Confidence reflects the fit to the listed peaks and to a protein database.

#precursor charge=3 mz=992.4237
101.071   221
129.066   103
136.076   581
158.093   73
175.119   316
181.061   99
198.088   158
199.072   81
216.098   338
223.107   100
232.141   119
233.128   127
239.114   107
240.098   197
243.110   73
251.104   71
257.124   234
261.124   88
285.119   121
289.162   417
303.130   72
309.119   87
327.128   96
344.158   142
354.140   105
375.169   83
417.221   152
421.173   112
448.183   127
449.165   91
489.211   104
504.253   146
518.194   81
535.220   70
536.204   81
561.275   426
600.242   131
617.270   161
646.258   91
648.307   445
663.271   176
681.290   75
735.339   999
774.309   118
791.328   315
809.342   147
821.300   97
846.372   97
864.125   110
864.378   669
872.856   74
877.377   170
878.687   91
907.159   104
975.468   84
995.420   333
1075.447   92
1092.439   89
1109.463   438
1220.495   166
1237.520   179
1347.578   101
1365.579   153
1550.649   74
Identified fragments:
175.119 → y1
232.141 → y2
289.162 → y3
417.221 → y4
504.253 → y5
561.275 → y6
648.307 → y7
735.339 → y8
864.378 → y9
995.420 → y10
1109.463 → y11
1237.520 → y12
1365.579 → y13
1550.649 → y15
216.098 → b2
303.130 → b3
681.290 → b6
809.342 → b7
158.093 → y1-17
846.372 → y9-18
489.211 → y10-18^2
1092.439 → y11-17
1220.495 → y12-17
1347.578 → y13-18
1075.447 → y20-17^2
198.088 → b2-18
199.072 → b2-17
285.119 → b3-18
448.183 → b4-18
449.165 → b4-17
535.220 → b5-18
536.204 → b5-17
663.271 → b6-18
791.328 → b7-18
101.071 → a1
223.107 → int SY-28
233.128 → int PY-28
243.110 → int NQ
251.104 → int SY
257.124 → int QQ
261.124 → int PY
344.158 → int SQQ
375.169 → int PYN
617.270 → int PYNNQ
136.076 → immonium Y
Likeliest peptide: QSSYSQQPYNNQGQQQNMESSGSQGGR
Posterior probability: 99%
Modifications: none; Elemental formula: C117H179N41O49S; Cleavages seen: 18 of 26; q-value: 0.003; Protein: TATA-binding protein-associated factor 2N (TAF15, Q92804); Species: Homo sapiens; Residues whose order the peaks leave open: Q1-S2, Y4-Q6, P8-Q12, G13-Q14

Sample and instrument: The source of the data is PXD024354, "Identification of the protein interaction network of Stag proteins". The biological source of the sample is Homo sapiens. Recorded for this sample: strain: HCT116 RAD21-mAID-mClover OsTIR1; material: chromatin-bound protein immunoprecipitate. Digestion was done with trypsin. Acquisition was done on Q Exactive. These are deconvoluted peaks, so an ion of higher charge, the precursor included, can appear at its 1+ m/z.